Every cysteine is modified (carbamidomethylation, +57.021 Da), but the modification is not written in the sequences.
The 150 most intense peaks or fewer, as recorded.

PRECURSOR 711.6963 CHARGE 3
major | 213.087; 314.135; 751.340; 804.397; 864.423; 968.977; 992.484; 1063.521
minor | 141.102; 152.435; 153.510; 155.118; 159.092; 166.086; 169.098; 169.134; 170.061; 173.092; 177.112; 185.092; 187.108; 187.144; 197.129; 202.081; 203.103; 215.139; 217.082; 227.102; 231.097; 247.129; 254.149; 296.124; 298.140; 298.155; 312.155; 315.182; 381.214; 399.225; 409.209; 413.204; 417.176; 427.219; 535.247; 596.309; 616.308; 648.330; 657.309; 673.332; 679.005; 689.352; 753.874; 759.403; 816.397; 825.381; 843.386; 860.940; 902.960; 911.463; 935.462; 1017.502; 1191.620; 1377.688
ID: VPDTITEWKAGALCLSRDT
Match confidence: 99%
Other candidates: nothing close
Bond coverage: 13 of 18
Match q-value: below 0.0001
Protein: Alpha-2-macroglobulin (A2M, Q7SIH1)
Measured neutral mass: 2132.067 Da
Interpreted peaks: 751.34 = y6 | 864.42 = y7 | 935.46 = y8 | 992.48 = y9 | 1063.52 = y10 | 1191.62 = y11 | 596.31 = y11++ | 1377.69 = y12 | 689.35 = y12++ | 753.87 = y13++ | 804.40 = y14++ | 860.94 = y15++ | 911.46 = y16++ | 968.98 = y17++ | 1017.50 = y18++ | 197.13 = b2 | 312.16 = b3 | 413.20 = b4 | 217.08 = y2-H2O | 169.13 = a2 | 185.09 = PD-CO internal | 187.14 = TI-CO internal | 203.10 = TE-CO internal | 213.09 = PD internal | 215.14 = TI internal | 231.10 = TE internal | 296.12 = PDT-H2O internal | 314.14 = PDT internal | 315.18 = WK internal | 417.18 = TEW internal | 427.22 = PDTI internal | 657.31 = PDTITE internal | 159.09 = W immonium

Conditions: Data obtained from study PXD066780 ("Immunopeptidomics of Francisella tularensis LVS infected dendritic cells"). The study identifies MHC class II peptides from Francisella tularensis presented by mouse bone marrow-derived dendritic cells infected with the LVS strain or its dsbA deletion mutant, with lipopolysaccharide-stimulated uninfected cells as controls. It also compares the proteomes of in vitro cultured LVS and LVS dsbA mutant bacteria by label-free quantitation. Prep note: protease digestion skipped. The instrument in this experiment was Q Exactive.